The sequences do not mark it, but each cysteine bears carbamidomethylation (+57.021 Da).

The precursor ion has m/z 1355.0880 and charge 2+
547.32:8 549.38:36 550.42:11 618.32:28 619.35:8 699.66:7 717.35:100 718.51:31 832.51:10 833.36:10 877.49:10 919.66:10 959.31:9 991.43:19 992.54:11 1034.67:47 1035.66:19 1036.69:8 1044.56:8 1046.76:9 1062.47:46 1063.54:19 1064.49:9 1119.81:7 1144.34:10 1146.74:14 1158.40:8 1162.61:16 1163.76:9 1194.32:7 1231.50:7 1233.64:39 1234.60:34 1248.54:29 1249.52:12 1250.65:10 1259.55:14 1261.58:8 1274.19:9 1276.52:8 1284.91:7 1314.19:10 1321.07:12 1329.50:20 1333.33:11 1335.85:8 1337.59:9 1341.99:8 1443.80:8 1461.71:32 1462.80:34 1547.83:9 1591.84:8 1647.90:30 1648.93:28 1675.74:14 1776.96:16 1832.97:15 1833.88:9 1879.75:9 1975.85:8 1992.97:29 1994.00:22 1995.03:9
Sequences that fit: {"[+42.0106]-M[+15.9949]EVEAVCGGAGEVEAQDSDPAPAFSK": "very strong, 99%"}
Elemental formula: C112H173N29O45S2
Theoretical neutral mass: 2708.1582 Da
Intensity explained: 77%
Backbone bonds with an ion: 14 of 25
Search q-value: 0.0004
Residues the ladder does not order: M1-V3, G11-E12, V13-E14, D19-A21, P22-K26
Peak identities:
547.32: b(4)
549.38: y(5)
550.42: y(5) isotope
618.32: b(5)
619.35: b(5) isotope
717.35: b(6)
718.51: b(6) isotope
832.51: y(8)
877.49: b(7)
919.66: y(9)
991.43: b(9)
992.54: b(9) isotope
1034.67: y(10)
1035.66: y(10) isotope
1044.56: b(10)-H2O
1046.76: y(21)++
1062.47: b(10)
1063.54: b(10) isotope
1146.74: y(23)++
1162.61: y(11)
1163.76: y(11) isotope
1231.50: b(12)-NH3
1233.64: y(12)
1234.60: y(12) isotope
1248.54: b(12)
1249.52: b(12) isotope
1443.80: y(14)-H2O
1461.71: y(14)
1462.80: y(14) isotope
1547.83: b(15)
1647.90: y(16)
1648.93: y(16) isotope
1675.74: b(16)
1832.97: y(19)
1833.88: y(19) isotope
1975.85: b(19)-NH3 or y(20)-NH3
1992.97: y(20)
1994.00: y(20) isotope

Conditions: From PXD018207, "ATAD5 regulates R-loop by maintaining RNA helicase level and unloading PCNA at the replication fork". The sample comes from Homo sapiens. Experimental condition: strain: HEK293T; material: nuclear extract; treatment: bait Strep-tagII-ATAD5; extract: Strep-Tactin pull-down. The proteins had been digested by trypsin. Instrument and fragmentation method: Orbitrap Fusion Lumos, CID. Fragment masses are of low resolution, good to about 0.5 m/z.